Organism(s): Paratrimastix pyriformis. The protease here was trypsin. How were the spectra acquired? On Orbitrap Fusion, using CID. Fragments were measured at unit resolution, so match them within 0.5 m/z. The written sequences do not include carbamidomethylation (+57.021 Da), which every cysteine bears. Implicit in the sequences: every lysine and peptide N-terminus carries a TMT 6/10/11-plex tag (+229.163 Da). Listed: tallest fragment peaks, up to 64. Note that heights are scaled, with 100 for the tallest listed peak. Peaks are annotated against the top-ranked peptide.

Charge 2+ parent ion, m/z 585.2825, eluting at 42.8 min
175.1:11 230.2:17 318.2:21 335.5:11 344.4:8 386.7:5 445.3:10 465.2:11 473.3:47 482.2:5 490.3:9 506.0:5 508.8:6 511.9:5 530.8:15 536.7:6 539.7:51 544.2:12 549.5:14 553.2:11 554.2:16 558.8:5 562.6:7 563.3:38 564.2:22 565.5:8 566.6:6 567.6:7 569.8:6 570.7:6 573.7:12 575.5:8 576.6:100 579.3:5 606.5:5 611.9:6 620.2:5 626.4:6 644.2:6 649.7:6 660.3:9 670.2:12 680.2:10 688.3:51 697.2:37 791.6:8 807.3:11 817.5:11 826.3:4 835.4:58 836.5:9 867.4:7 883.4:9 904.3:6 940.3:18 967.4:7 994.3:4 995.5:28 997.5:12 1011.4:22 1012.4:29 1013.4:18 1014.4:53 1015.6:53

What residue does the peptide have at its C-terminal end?
Arginine (R).

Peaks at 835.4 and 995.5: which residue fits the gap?
The step is 160.1; cysteine (C) with carbamidomethylation has residue mass 160.0 and matches it.

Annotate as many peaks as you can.
175.1 = y1 +R; 482.2 = y3 +FC; 697.2 = y5 +NT; 826.3 = y6 +E; 883.4 = y7 +G; 473.3 = b3 +GGE; 688.3 = b5 +NT; 835.4 = b6 +F; 995.5 = b7 +C; 318.2 = y2-NH3; 465.2 = y3-NH3; 680.2 = y5-NH3; 445.3 = a3; 660.3 = a5; 967.4 = a7; 576.6 = prec-H2O++; 836.5 = b6 13C

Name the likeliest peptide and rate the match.
GGENTFCR [0.99]

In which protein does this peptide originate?
Methylated-DNA--protein-cysteine methyltransferase (PAPYR_3232, A0ABQ8UTA9), residues 75 to 82.

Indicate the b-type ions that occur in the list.
b3, b5, b6 and b7.